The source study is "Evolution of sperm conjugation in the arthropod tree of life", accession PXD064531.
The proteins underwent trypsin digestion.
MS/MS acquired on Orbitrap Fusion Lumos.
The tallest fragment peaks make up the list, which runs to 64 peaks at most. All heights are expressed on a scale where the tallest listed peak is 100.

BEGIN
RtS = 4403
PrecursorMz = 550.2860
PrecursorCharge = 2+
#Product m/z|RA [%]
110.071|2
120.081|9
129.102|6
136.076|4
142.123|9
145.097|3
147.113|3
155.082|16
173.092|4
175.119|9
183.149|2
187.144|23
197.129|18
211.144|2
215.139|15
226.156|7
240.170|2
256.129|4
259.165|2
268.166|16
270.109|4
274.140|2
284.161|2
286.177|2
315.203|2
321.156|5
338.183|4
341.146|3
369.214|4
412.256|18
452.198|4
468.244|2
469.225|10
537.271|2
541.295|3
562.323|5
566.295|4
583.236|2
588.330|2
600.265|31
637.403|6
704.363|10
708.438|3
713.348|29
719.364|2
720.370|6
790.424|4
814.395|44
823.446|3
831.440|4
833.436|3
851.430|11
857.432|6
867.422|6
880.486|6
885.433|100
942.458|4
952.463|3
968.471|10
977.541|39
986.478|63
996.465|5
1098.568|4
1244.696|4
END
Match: ITATLMMYR (prob. 99%)
Modifications: none
Elemental formula: C48H82N12O13S2
Calculated monoisotopic mass: 1098.5566 Da
Share of listed intensity explained: 66%
Bonds covered: 8 of 8
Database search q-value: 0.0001
Protein match: Uncharacterized protein (g.16097, A0A1B6G5A7)
Neutral mass: 1098.557 Da
Order not fixed by the main ion series: none
Fragment matches: {"y1": 175.119, "y2": 338.183, "y3": 469.225, "y4": 600.265, "y5": 713.348, "y6": 814.395, "y7": 885.433, "y8": 986.478, "b2": 215.139, "b3": 286.177, "y2-NH3": 321.156, "y3-NH3": 452.198, "y4-NH3": 583.236, "y7-H2O": 867.422, "y8-H2O": 968.471, "b2-H2O": 197.129, "b3-H2O": 268.166, "b4-H2O": 369.214, "a2": 187.144, "internal-TA-CO": 145.097, "internal-TA-H2O": 155.082, "internal-TA": 173.092, "internal-TAT-H2O": 256.129, "internal-TAT": 274.140, "Imm-Y": 136.076}